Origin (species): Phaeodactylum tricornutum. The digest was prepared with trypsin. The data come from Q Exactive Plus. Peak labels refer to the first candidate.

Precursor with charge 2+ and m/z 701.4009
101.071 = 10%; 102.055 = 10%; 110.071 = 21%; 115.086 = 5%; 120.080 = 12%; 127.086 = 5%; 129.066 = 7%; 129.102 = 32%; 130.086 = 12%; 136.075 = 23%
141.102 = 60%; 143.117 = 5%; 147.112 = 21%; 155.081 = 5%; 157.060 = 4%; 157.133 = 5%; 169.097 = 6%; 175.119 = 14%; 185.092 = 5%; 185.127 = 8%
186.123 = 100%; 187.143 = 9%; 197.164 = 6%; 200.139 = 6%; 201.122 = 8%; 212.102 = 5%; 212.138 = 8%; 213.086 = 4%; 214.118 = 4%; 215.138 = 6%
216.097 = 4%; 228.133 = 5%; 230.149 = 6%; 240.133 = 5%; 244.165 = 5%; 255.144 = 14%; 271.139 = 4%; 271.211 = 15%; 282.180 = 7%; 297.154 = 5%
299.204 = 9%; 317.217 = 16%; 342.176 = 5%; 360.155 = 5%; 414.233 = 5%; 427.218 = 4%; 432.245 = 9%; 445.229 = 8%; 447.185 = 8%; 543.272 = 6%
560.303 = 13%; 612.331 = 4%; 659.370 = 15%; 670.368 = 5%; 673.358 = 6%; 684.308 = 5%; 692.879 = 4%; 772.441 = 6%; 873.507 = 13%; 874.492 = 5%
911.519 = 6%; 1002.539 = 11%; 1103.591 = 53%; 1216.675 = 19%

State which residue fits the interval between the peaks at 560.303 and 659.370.
The separation is 99.067, consistent with valine (V) at residue mass 99.068.

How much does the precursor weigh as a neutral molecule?
Take the m/z, subtract 1.00728, multiply what remains by 2, and you get 1400.787 Da.

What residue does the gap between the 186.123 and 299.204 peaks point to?
The match is leucine or isoleucine (L/I): gap 113.081, residue mass 113.084.

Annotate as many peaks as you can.
147.112 (y(1) +K), 317.217 (y(3) +GL), 432.245 (y(4) +D), 560.303 (y(5) +Q), 659.370 (y(6) +V), 873.507 (y(8) +TI), 1002.539 (y(9) +E), 1103.591 (y(10) +T), 1216.675 (y(11) +I), 186.123 (b(1) +(cam)-K), 299.204 (b(2) +I), 129.102 (y(1)-H2O), 130.086 (y(1)-NH3), 414.233 (y(4)-H2O), 543.272 (y(5)-NH3), 282.180 (b(2)-NH3), 612.331 (b(5)-H2O), 271.211 (a(2)), 692.879 (prec-NH3^2+), 187.143 (internal-IT-CO), 200.139 (internal-VQ-CO), 215.138 (internal-IT), 228.133 (internal-VQ), 445.229 (internal-ITET), 101.071 (imm. Q), 102.055 (imm. E)

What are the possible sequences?
(cam)-KITETIVQDGLK
Confidence in the match: fairly confident

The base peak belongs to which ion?
The peak at m/z 186.123 is the ion b(1), which here means the first residue (K), charge 1+.

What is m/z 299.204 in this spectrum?
The annotation at m/z 299.204 is b(2), which stands for the first 2 residues (KI), charge 1+.